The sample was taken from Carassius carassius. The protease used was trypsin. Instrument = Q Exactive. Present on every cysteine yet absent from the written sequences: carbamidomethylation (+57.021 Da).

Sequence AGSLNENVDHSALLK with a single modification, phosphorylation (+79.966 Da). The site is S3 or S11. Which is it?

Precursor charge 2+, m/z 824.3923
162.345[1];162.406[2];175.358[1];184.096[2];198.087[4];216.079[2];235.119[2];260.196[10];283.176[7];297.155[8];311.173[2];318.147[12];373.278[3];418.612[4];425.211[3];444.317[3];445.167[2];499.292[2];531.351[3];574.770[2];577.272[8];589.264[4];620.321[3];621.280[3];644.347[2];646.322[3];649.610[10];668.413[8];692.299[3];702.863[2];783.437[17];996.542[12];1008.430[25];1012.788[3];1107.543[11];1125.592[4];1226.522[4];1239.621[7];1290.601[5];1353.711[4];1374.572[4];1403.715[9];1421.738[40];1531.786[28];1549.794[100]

S3, not S11, is consistent with y6+ at 668.413, y7+ at 783.437 and y9+ at 996.542. With the modification at S3, the peptide reads AGS[Phospho]LNENVDHSALLK.

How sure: 99%
Marked peaks:
260.196,y2+
373.278,y3+
444.317,y4+
531.351,y5+
668.413,y6+
783.437,y7+
996.542,y9+
1125.592,y10+
1239.621,y11+
620.321,y11++
1421.738,y13-H3PO4+
198.087,b3-H3PO4+
311.173,b4-H3PO4+
425.211,b5-H3PO4+
589.264,b12-H3PO4++
1290.601,b13-H3PO4+